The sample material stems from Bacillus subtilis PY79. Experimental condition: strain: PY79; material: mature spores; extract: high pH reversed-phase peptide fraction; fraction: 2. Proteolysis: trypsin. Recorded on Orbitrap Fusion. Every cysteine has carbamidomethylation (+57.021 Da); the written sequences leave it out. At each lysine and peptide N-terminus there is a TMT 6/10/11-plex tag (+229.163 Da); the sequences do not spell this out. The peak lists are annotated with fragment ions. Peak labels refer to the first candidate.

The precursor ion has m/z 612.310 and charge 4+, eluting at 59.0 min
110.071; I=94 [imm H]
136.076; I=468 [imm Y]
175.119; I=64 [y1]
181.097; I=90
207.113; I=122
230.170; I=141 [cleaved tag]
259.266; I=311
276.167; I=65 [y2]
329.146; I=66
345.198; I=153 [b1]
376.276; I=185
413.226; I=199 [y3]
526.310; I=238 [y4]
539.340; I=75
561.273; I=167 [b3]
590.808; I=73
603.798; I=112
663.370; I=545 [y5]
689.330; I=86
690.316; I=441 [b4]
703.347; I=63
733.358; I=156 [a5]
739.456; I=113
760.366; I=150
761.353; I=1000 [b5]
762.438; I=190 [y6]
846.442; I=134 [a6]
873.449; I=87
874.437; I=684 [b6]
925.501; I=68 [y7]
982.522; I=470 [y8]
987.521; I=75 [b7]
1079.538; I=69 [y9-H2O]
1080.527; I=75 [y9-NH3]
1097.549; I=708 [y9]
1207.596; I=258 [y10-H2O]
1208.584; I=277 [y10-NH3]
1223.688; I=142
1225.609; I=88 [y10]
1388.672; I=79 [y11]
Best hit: N(+0.98)TDEALLAYQN(+0.98)GYVHLHTR
Posterior probability: 0.99
PTMs: deamidation on N1 and deamidation on N11; Bonds covered: 17 of 18; Order taken from the database: T2-D3